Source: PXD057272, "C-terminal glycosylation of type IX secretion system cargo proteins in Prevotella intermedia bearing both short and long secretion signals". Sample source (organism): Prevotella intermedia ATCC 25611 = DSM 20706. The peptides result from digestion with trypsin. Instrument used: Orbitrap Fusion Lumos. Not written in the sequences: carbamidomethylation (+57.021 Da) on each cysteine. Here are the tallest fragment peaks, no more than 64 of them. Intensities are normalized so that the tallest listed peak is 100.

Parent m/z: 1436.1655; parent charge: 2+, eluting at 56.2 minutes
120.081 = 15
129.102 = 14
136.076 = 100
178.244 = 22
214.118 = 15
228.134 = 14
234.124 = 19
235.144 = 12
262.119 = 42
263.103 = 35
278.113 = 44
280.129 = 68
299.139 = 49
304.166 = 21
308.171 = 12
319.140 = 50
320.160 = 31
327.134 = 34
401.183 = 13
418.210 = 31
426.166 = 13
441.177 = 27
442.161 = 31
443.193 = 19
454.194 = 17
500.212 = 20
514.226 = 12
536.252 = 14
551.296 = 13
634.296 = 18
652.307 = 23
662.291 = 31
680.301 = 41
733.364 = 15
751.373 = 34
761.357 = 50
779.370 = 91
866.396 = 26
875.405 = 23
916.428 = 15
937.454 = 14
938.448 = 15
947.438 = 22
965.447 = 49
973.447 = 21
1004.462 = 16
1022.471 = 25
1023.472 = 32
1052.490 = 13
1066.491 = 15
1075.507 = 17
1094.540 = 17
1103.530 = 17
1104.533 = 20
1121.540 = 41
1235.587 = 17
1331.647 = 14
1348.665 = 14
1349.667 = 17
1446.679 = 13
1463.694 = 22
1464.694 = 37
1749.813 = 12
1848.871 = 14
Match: no peptide assigned